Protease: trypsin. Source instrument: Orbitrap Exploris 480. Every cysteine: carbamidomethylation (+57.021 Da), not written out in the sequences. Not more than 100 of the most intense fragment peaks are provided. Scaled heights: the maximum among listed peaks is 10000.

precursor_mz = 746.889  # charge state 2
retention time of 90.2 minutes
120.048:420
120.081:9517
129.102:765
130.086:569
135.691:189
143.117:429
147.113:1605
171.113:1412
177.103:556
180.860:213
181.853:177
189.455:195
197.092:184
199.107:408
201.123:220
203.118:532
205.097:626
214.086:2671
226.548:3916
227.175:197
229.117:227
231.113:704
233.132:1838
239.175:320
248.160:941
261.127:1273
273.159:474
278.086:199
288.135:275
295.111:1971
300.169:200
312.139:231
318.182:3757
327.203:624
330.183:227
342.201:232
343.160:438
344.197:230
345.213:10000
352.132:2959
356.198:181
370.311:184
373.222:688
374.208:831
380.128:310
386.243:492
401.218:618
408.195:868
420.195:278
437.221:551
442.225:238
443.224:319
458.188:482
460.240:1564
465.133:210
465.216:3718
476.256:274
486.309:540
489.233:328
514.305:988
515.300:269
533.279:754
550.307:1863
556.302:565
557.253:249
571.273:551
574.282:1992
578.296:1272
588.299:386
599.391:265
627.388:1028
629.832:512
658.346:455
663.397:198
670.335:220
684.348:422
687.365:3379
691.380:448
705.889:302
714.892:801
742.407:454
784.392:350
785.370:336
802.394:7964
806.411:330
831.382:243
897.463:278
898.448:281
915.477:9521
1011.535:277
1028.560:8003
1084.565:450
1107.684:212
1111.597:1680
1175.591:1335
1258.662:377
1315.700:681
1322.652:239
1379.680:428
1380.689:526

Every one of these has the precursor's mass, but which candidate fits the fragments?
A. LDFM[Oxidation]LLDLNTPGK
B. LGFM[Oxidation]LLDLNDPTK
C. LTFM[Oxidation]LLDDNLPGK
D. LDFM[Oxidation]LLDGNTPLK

Answer: B
Count the b and y ions that match: 3 for A, 18 for B, 2 for C and 3 for D.

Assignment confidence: secure
Ions assigned:
immonium F	120.081
y1-H2O	129.102
y1-NH3	130.086
a2	143.117
y1	147.113
b2	171.113
internal GF-CO	177.103
internal PT	199.107
internal LD-CO	201.123
internal GF	205.097
internal LL	227.175
internal LD	229.117
internal M[Oxidation]L-CO	233.132
y2	248.160
internal M[Oxidation]L	261.127
internal FM[Oxidation]	295.111
b3-H2O	300.169
b3	318.182
y3-H2O	327.203
internal LLD	342.201
internal DLN	343.160
y3	345.213
internal GFM[Oxidation]	352.132
internal M[Oxidation]LL	374.208
b4-CH4SO	401.218
internal FM[Oxidation]L	408.195
a4	437.221
y4-H2O	442.225
internal DLND	458.188
y4	460.240
b4	465.216
internal M[Oxidation]LLD	489.233
b5-CH4SO	514.305
a5	550.307
y10-CH4SO^2	556.302
y5-NH3	557.253
y5	574.282
b5	578.296
y10^2	588.299
b6-CH4SO	627.388
y6-NH3	670.335
y6	687.365
b6	691.380
precursor-CH4SO^2	714.892
y7-NH3	785.370
y7	802.394
b7	806.411
y8-H2O	897.463
y8-NH3	898.448
y8	915.477
y9-NH3	1011.535
y9	1028.560
b10-CH4SO	1084.565
y10-CH4SO	1111.597
y10	1175.591
y11-CH4SO	1258.662
y12	1379.680
y12 iso1	1380.689